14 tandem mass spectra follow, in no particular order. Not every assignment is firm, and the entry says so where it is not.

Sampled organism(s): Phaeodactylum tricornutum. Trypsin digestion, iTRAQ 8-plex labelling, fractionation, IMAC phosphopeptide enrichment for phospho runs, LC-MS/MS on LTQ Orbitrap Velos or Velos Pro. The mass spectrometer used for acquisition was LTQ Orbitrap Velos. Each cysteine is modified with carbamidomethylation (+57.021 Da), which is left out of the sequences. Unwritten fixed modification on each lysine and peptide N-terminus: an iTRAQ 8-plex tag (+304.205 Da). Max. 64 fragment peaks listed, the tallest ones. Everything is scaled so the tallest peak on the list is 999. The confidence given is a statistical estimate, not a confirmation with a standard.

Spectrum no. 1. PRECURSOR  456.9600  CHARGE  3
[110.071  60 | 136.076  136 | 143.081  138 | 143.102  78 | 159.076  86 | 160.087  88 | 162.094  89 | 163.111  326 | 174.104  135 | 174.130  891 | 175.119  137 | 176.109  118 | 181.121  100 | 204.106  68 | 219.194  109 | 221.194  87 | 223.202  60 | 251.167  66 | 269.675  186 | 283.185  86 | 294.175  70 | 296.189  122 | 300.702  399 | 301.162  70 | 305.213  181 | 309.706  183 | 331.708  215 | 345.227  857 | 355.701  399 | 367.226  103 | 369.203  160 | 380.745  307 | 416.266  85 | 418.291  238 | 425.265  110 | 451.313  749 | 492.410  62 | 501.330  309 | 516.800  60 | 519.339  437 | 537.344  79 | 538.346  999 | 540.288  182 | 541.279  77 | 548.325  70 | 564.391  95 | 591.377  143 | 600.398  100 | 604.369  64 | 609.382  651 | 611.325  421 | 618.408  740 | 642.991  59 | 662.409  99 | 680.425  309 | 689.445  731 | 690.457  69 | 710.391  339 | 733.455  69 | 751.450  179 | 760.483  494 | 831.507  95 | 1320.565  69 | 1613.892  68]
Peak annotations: 451.313 y1; 538.346 y2; 269.675 y2(2+); 609.382 y3; 680.425 y4; 751.450 y5; 418.291 b1; 519.339 b2; 618.408 b3; 689.445 b4; 760.483 b5; 831.507 b6; 591.377 y3-H2O; 296.189 y3-H2O(2+); 662.409 y4-H2O; 331.708 y4-H2O(2+); 733.455 y5-H2O; 367.226 y5-H2O(2+); 501.330 b2-H2O; 600.398 b3-H2O; 143.081 internal AA; 159.076 internal AS; 305.213 tag ion; 690.457 b4+i
Peptide candidates:
1) ITVAAASK	99%
Modified residues: only the fixed ones
Explained intensity: 52%

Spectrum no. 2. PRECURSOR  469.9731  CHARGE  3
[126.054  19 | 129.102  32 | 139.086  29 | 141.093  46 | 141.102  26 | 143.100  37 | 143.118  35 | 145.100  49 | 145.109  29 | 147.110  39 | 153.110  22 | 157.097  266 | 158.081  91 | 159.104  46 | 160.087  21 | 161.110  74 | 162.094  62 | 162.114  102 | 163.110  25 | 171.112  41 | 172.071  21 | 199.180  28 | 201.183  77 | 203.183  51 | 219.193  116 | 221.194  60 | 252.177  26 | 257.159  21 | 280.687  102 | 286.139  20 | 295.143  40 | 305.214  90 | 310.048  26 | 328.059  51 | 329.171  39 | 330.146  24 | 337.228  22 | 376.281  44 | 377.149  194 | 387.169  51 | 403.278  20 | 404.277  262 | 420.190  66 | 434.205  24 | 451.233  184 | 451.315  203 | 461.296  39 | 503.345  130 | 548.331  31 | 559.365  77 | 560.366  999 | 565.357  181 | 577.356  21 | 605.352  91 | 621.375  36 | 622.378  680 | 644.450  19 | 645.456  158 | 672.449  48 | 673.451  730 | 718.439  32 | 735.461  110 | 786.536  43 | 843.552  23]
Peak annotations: 451.315 y1; 565.357 y2; 622.378 y3; 735.461 y4; 404.277 b1; 503.345 b2; 560.366 b3; 673.451 b4; 786.536 b5; 843.552 b6; 548.331 y2-NH3; 605.352 y3-NH3; 718.439 y4-NH3; 376.281 a1; 645.456 a4; 129.102 internal VG-CO; 143.118 internal GL-CO; 157.097 internal VG; 171.112 internal GL; 172.071 internal GN; 305.214 tag ion
Peptide candidates:
1) VVGLLGNK	99%
Modified residues: only the fixed ones
Explained intensity: 66%

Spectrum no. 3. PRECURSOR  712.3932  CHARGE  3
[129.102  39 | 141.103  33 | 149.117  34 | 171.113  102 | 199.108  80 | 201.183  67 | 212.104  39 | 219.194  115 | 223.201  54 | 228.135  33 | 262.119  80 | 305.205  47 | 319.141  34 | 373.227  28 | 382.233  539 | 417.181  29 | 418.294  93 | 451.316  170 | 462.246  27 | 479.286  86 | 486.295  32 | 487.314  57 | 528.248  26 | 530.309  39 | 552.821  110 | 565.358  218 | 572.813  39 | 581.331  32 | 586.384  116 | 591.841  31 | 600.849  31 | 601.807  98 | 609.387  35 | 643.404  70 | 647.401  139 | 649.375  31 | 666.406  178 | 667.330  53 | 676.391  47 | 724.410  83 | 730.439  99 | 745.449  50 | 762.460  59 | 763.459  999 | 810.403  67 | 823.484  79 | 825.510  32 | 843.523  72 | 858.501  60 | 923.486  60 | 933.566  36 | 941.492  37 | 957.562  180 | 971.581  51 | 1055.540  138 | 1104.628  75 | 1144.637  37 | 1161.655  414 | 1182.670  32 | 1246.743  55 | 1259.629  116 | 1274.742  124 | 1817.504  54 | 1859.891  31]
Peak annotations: 451.316 y1; 565.358 y2; 666.406 y3; 763.459 y4; 382.233 y4(2+); 933.566 y6; 418.294 b1; 941.492 b6; 1055.540 b7; 1259.629 b9; 649.375 y3-NH3; 745.449 y4-H2O; 373.227 y4-H2O(2+); 487.314 b2-H3PO4; 586.384 b3-H3PO4; 643.404 b4-H3PO4; 730.439 b5-H3PO4; 810.403 b5-H2O; 843.523 b6-H3PO4; 923.486 b6-H2O; 957.562 b7-H3PO4; 1104.628 b8-H3PO4; 1161.655 b9-H3PO4; 1274.742 b10-H3PO4; 171.113 internal GI; 199.108 internal PT; 228.135 internal LN; 262.119 internal NF; 319.141 internal NFG
Peptide candidates:
1) LS[Phospho]VGSLNFGIPTNK	99%
Modified residues: phosphorylation on S2
Explained intensity: 70%

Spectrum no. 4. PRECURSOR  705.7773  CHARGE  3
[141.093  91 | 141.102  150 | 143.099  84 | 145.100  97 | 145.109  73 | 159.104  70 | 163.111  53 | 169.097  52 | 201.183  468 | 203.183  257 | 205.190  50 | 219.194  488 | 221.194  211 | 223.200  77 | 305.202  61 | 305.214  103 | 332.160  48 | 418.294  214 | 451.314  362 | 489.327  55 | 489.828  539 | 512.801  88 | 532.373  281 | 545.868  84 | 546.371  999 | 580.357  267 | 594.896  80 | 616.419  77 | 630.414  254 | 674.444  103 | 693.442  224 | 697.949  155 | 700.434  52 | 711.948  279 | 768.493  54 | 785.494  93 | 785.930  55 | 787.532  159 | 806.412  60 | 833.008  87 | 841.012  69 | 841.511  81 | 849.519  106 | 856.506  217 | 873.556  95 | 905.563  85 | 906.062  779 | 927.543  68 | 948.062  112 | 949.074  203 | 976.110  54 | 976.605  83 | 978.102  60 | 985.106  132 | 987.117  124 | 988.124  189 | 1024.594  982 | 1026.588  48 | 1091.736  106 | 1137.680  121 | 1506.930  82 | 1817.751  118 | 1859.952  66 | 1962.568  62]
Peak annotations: 451.314 y1; 580.357 y2; 693.442 y3; 856.506 y4; 927.543 y5; 1024.594 y6; 512.801 y6(2+); 1137.680 y7; 785.494 y8(2+); 849.519 y9(2+); 418.294 b1; 489.828 b3(2+); 1091.736 b4; 594.896 b5(2+); 630.414 b6(2+); 711.948 b7(2+); 768.493 b8(2+); 833.008 b9(2+); 841.012 y9-NH3(2+); 141.102 internal PA-CO; 169.097 internal PA; 332.160 internal PAY; 674.444 internal QKL; 305.214 tag ion; 841.511 y9-NH3(2+)+i
Peptide candidates:
1) LQKLPAYIEK	99%
Modified residues: only the fixed ones
Explained intensity: 43%

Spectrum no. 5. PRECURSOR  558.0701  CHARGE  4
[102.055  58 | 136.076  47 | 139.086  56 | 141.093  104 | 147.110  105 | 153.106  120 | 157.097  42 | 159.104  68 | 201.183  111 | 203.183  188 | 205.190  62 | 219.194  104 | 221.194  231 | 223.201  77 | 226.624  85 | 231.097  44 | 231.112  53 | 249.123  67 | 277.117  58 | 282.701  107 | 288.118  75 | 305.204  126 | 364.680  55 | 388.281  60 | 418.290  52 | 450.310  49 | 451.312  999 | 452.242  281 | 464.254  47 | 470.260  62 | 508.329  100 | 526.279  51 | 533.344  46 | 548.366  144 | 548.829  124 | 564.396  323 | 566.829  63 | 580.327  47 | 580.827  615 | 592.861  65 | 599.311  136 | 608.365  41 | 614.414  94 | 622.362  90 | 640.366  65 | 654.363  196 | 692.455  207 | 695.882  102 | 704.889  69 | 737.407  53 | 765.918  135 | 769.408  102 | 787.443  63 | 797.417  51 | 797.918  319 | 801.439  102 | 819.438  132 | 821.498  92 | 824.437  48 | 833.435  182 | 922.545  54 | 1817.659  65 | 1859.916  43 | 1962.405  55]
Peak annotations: 451.312 y1; 564.396 y2; 282.701 y2(2+); 692.455 y4; 821.498 y5; 922.545 y6; 452.242 b1; 599.311 b2; 580.827 b4(2+); 654.363 b5(2+); 704.889 b6(2+); 769.408 b7(2+); 797.918 b8(2+); 833.435 b9(2+); 695.882 b6-H2O(2+); 824.437 b9-H2O(2+); 231.097 internal TE; 231.112 internal FT-H2O; 249.123 internal FT; 277.117 internal FE; 288.118 internal TEG; 102.055 imm. E; 305.204 tag ion
Peptide candidates:
1) M[Oxidation]FEKFTEGAIK	99%
Modified residues: oxidation on M1
Explained intensity: 56%

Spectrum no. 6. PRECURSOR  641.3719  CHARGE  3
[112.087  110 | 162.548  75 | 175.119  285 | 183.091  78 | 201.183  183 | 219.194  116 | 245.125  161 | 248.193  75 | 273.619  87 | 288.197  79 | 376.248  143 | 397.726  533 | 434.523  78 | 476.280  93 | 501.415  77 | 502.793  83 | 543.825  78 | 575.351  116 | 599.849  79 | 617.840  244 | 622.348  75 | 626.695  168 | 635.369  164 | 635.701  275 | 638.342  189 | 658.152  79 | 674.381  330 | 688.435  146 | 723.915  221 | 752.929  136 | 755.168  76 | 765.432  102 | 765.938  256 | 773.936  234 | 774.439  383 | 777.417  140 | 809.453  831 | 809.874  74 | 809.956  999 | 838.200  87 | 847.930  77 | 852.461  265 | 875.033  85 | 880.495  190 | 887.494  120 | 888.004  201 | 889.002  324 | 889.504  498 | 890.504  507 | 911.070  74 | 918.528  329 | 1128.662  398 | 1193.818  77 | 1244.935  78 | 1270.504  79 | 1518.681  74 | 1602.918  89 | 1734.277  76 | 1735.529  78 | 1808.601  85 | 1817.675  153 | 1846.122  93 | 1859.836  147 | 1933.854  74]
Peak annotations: 175.119 y1; 476.280 y4; 575.351 y5; 688.435 y6; 918.528 y8; 1128.662 y10; 773.936 y13(2+); 376.248 b1; 638.342 b3; 397.726 b4(2+); 502.793 b6(2+); 617.840 b8(2+); 674.381 b9(2+); 723.915 b10(2+); 774.439 b11(2+); 245.125 y2-NH3; 777.417 b4-NH3; 765.432 b11-H2O(2+); 635.369 precursor-H2O(3+); 635.701 precursor-NH3(3+); 112.087 imm. R-NH3
Peptide candidates:
1) AFDRPITELVTLSR	99%
Modified residues: only the fixed ones
Explained intensity: 39%

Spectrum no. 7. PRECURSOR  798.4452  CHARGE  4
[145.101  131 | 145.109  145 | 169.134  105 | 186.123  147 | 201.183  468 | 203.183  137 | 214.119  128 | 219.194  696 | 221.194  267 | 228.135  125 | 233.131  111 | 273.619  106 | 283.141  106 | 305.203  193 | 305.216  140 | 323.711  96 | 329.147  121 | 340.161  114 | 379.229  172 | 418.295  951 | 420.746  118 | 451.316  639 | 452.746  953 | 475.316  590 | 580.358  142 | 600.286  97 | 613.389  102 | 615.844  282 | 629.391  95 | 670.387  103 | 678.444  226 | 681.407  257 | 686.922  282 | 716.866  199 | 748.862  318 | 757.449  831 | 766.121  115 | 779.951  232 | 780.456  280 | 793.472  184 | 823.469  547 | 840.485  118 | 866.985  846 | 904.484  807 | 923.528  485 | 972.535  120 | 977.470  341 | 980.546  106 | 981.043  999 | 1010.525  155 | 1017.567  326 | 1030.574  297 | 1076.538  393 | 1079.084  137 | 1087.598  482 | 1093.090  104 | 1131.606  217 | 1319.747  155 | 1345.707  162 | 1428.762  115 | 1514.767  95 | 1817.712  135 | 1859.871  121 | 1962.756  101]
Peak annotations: 451.316 y1; 678.444 y3; 793.472 y4; 613.389 y5(2+); 686.922 y6(2+); 779.951 y8(2+); 823.469 y9(2+); 866.985 y10(2+); 923.528 y11(2+); 981.043 y12(2+); 1030.574 y13(2+); 1087.598 y14(2+); 418.295 b1; 475.316 b2; 629.391 b4; 757.449 b5; 904.484 b6; 1017.567 b7; 1131.606 b8; 1345.707 b10; 972.535 y12-NH3(2+); 1079.084 y14-NH3(2+); 840.485 b6-CH4SO; 186.123 internal NV-CO; 214.119 internal NV; 228.135 internal IN; 283.141 internal PGQ; 329.147 internal NVD; 340.161 internal GPGQ; 305.216 tag ion; 780.456 y8(2+)+i
Peptide candidates:
1) LGPGQM[Oxidation]INVDLSSGEFKDNIK	99%
Modified residues: oxidation on M6
Explained intensity: 61%

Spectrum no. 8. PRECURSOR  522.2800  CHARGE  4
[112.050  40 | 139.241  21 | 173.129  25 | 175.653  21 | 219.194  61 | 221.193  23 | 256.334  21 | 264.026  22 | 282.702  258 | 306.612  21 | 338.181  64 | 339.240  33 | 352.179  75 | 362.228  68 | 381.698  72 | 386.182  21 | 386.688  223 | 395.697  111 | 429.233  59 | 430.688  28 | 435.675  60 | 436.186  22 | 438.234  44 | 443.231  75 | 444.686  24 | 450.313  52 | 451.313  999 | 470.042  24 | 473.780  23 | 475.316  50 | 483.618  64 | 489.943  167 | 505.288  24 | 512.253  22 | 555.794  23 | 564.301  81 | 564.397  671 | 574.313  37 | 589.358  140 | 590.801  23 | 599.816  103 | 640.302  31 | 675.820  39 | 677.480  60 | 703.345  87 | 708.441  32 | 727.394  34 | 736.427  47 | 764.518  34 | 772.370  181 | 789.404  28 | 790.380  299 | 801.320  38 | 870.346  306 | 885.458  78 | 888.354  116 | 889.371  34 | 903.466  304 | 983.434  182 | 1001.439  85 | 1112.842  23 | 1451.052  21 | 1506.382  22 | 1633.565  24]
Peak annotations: nothing assigned
Peptide candidates: unidentified

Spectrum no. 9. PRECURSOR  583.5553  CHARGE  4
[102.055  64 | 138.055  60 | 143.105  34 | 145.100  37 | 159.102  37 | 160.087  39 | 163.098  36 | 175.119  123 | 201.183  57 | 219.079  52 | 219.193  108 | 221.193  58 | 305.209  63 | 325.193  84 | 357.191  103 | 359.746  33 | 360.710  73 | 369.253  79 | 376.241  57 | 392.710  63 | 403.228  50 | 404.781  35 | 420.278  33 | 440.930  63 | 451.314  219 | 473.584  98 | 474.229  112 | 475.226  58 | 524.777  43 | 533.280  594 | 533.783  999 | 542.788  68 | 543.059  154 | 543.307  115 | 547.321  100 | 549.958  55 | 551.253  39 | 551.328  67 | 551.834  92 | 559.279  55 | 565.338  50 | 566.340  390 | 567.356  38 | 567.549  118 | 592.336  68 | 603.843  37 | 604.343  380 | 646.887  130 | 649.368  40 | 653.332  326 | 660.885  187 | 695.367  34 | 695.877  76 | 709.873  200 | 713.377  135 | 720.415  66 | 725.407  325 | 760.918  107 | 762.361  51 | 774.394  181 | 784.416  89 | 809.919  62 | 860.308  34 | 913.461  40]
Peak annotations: 451.314 y1; 566.340 y2; 713.377 y3; 357.191 y3(2+); 784.416 y4; 392.710 y4(2+); 913.461 y5; 369.253 b1(2+); 404.781 b2(2+); 653.332 b6(2+); 709.873 b7(2+); 774.394 b8(2+); 809.919 b9(2+); 695.367 y3-H2O; 325.193 y3-CH4SO(2+); 720.415 y4-CH4SO; 360.710 y4-CH4SO(2+); 547.321 b5-H3PO4(2+); 604.343 b6-H3PO4(2+); 660.885 b7-H3PO4(2+); 725.407 b8-H3PO4(2+); 760.918 b9-H3PO4(2+); 567.549 precursor-CH4SO(4+); 219.079 internal AM[Oxidation]; 102.055 imm. E; 305.209 tag ion
Peptide candidates:
1) KAS[Phospho]TDNLEAM[Oxidation]DK	60%
2) KAST[Phospho]DNLEAM[Oxidation]DK	40%
The doubt is over which residue is modified.

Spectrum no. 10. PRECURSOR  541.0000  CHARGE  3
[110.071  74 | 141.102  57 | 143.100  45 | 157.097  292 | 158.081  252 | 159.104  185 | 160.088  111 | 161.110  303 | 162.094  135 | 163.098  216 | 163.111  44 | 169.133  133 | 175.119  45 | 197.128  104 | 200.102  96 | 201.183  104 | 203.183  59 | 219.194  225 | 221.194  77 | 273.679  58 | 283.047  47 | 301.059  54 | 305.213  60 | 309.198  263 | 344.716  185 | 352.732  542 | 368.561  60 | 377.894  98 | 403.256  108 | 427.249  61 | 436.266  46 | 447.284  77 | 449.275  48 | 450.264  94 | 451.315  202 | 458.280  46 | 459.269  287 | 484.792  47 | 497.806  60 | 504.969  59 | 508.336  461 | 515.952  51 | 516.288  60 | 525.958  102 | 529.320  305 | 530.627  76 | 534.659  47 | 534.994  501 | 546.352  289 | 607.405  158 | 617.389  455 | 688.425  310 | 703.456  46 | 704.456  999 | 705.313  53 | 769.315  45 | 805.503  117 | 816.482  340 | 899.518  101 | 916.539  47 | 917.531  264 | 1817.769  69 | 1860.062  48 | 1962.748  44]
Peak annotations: 451.315 y1; 508.336 y2; 607.405 y3; 704.456 y4; 352.732 y4(2+); 805.503 y5; 403.256 y5(2+); 447.284 b2; 546.352 b3; 617.389 b4; 688.425 b5; 816.482 b6; 917.531 b7; 916.539 y6-NH3; 458.280 y6-H2O(2+); 529.320 y8-H2O(2+); 899.518 b7-H2O; 534.994 precursor-H2O(3+); 157.097 internal VG; 169.133 internal PV-CO; 197.128 internal PV; 200.102 internal AQ; 305.213 tag ion
Peptide candidates:
1) AAVAAQTPVGK	99%
Modified residues: only the fixed ones
Explained intensity: 60%

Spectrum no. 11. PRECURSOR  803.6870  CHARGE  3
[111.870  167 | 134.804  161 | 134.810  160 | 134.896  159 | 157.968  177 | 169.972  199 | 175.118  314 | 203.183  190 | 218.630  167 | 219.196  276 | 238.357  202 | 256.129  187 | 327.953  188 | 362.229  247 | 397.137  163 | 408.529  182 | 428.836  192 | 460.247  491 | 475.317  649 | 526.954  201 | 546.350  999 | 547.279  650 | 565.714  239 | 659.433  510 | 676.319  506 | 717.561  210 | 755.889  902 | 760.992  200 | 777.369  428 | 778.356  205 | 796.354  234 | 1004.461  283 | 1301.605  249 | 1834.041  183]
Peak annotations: nothing assigned
Peptide candidates: no reliable match

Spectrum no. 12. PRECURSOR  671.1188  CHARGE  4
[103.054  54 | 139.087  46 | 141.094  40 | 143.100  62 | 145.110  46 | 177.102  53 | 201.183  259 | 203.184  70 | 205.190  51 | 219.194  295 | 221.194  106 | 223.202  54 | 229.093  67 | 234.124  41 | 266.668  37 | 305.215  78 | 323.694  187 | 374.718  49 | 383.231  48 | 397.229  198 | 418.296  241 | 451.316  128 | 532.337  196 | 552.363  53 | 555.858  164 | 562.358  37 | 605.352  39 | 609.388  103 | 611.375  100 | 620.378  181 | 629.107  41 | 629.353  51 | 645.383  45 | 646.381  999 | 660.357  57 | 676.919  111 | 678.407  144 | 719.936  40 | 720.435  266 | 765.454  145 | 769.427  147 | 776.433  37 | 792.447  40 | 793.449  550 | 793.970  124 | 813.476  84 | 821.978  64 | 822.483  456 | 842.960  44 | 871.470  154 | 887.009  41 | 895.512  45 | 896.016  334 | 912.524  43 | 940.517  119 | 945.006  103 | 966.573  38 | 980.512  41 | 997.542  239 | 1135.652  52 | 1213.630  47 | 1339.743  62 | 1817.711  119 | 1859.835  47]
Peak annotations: 451.316 y1; 552.363 y2; 609.388 y3; 769.427 y8(2+); 842.960 y9(2+); 871.470 y10(2+); 945.006 y11(2+); 418.296 b1; 532.337 b2; 646.381 b3; 793.449 b4; 940.517 b5; 997.542 b6; 678.407 y4-H3PO4; 555.858 y5-H3PO4(2+); 620.378 y6-H3PO4(2+); 660.357 y6-H2O(2+); 676.919 y7-H3PO4(2+); 720.435 y8-H3PO4(2+); 793.970 y9-H3PO4(2+); 822.483 y10-H3PO4(2+); 896.016 y11-H3PO4(2+); 629.353 b3-NH3; 980.512 b6-NH3; 1213.630 b8-H2O; 765.454 a4; 912.524 a5; 229.093 internal NN; 305.215 tag ion
Peptide candidates:
1) LNNFFGFSIEKS[Phospho]GTK	99%
Modified residues: phosphorylation on S12
Explained intensity: 67%

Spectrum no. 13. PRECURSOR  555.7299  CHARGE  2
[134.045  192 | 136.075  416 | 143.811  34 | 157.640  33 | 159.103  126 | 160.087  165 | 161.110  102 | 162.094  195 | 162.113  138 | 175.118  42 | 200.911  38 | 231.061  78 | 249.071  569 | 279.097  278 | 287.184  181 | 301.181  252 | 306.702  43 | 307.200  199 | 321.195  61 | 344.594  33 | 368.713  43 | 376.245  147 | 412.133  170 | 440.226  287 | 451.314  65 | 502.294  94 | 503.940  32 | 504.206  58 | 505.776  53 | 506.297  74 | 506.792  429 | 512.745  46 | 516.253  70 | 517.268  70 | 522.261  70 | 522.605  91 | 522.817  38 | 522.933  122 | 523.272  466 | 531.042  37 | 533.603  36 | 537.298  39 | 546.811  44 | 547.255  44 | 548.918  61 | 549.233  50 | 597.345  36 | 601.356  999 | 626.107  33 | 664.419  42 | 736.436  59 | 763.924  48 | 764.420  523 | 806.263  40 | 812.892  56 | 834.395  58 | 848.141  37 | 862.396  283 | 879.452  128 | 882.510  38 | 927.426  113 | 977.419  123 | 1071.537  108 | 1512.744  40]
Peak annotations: 134.045 y1; 249.071 y2; 412.133 y3; 376.245 b1; 862.396 b5; 977.419 b6; 231.061 y2-H2O; 502.294 b3-H3PO4; 601.356 b4-H3PO4; 764.420 b5-H3PO4; 879.452 b6-H3PO4; 834.395 a5; 279.097 internal YD; 136.075 imm. Y
Peptide candidates:
1) AGS[Phospho]VYDD	90%
Modified residues: phosphorylation on S3
Explained intensity: 47%

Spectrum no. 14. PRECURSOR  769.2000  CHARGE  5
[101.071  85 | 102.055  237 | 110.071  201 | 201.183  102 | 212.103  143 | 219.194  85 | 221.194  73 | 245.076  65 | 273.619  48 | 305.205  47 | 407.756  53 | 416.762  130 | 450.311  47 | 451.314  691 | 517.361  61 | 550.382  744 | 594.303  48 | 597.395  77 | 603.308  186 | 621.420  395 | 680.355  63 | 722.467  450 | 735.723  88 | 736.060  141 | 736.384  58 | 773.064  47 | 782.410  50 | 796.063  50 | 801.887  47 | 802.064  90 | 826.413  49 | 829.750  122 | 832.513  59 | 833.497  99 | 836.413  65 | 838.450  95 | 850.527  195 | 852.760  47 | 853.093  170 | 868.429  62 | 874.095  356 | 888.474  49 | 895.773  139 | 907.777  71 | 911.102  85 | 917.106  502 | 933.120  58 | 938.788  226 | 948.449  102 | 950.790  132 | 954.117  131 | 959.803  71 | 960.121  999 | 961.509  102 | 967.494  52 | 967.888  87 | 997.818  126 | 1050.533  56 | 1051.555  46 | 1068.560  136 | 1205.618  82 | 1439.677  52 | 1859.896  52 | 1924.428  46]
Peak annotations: 451.314 y1; 550.382 y2; 621.420 y3; 722.467 y4; 850.527 y5; 680.355 b3; 967.494 b6; 1068.560 b7; 1205.618 b8; 603.308 b8(2+); 838.450 b12(2+); 961.509 b14(2+); 773.064 b19(3+); 802.064 b20(3+); 874.095 b22(3+); 917.106 b23(3+); 1439.677 b24(2+); 960.121 b24(3+); 997.818 b25(3+); 832.513 y5-H2O; 833.497 y5-NH3; 416.762 y5-H2O(2+); 782.410 y12-H2O(2+); 826.413 y13-NH3(2+); 836.413 b5-H2O; 1050.533 b7-H2O; 594.303 b8-H2O(2+); 245.076 internal DE; 101.071 imm. Q; 102.055 imm. E; 110.071 imm. H
Peptide candidates:
1) M[Oxidation]IDSSLTHPLFLVM[Oxidation]HGGSGSTDEEIQTAVK isolated at M+1	95%
Modified residues: oxidation on M1 and oxidation on M14
Explained intensity: 70%